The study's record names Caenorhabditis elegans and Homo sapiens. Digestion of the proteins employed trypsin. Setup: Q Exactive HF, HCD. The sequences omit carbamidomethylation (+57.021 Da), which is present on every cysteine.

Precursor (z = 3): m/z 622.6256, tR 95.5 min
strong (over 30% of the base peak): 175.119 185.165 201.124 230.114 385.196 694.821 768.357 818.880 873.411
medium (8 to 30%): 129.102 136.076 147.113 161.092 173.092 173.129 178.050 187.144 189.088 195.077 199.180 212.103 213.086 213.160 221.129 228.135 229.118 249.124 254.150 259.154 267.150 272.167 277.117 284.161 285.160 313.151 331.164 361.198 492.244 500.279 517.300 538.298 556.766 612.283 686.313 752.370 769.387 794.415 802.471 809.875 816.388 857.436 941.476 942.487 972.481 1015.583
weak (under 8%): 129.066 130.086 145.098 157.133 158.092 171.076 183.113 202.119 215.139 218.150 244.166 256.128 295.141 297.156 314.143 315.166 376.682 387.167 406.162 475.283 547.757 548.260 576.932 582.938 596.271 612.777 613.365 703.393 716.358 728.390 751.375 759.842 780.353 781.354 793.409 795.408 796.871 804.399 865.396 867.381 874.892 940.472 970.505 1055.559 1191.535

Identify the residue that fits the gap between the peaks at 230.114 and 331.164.
Gap 101.050: threonine (T), residue mass 101.048.

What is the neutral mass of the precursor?
1864.855 Da, found by subtracting 1.00728 from the m/z and multiplying the difference by 3.

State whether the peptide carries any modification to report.
The answer is no.

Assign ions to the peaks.
y5++	385.196
y12++	818.880
b2	230.114
y10++	694.821
y11++	768.357
y1	175.119
int(EV-CO)	201.124
y3	517.300
int(TF-CO)	221.129
y8++	556.766
int(TF)	249.124
y5	769.387
int(EV)	229.118
y2	361.198
y12-H2O++	809.875
y7++	492.244
int(FE)	277.117
y10-NH3++	686.313
b2-NH3	213.086
y9-H2O++	612.283
b3	331.164
b2-H2O	212.103
y3++	259.154
b3-H2O	313.151
a2	202.119
y5-H2O	751.375
y9-NH3++	612.777
y8-H2O++ isotope	548.260
y6-NH3	867.381
y8-H2O++	547.757
y11-NH3++	759.842
int(FEE)	406.162
y1-NH3	158.092
y5-NH3++	376.682

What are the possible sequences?
TQTFFEEVDHDRWR (prob. 0.99)
Likely co-fragmented peptide: GTIVGYDISYR, 2+, precursor 622.32. Ions: y4 538.298, y6 816.388, y7 873.411, y8 972.481